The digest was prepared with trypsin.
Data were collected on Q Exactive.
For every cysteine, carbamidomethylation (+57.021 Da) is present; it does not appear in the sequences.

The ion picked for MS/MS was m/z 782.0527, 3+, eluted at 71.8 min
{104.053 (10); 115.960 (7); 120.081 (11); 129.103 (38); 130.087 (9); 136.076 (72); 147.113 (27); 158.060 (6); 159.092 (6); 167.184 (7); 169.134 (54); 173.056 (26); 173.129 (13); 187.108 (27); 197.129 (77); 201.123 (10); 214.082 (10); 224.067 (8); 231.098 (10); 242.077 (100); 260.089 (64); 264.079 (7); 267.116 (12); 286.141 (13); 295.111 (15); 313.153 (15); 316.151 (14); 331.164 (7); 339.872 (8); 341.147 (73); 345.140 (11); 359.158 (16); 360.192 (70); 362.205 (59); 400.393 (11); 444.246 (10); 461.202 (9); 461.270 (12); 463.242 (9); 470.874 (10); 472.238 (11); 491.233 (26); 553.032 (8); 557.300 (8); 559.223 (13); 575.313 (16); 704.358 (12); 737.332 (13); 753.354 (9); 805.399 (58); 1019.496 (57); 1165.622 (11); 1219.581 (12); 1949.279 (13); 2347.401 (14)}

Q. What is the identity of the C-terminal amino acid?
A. K, that is, lysine.

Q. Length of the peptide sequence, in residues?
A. Peptide length = 21 residues.

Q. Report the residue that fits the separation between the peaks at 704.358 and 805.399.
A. The peaks are 101.041 apart, matching threonine (T) with residue mass 101.048.

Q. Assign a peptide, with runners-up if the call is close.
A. DGSVLPVYMYTVDVTENVTNK
ID confidence: secure, 99%

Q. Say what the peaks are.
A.
  147.113 y1
  362.205 y3
  461.270 y4
  575.313 y5
  704.358 y6
  805.399 y7
  1019.496 y9
  173.056 b2
  260.089 b3
  359.158 b4
  472.238 b5
  129.103 y1-H2O
  130.087 y1-NH3
  444.246 y4-NH3
  557.300 y5-H2O
  242.077 b3-H2O
  341.147 b4-H2O
  331.164 a4
  169.134 internal PV-CO
  173.129 internal TV-CO
  187.108 internal SV
  197.129 internal PV
  201.123 internal TV
  231.098 internal TE
  267.116 internal YM-CO
  295.111 internal YM
  316.151 internal TVD
  345.140 internal TEN
  360.192 internal PVY
  491.233 internal PVYM
  559.223 internal YMYT
  104.053 imm(M)
  136.076 imm(Y)

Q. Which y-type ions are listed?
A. y1, y3, y4, y5, y6, y7 and y9.

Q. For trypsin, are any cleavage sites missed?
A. None were missed.

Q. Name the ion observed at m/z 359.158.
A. The peak at m/z 359.158 belongs to b4, i.e. the first 4 residues (DGSV), charge 1+.

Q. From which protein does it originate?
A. Arginine dihydrolase ArgZ/ArgE-like C-terminal second subdomain domain-containing protein (TPE_0504, S5ZSD7, Treponema pedis), residues 308 to 328.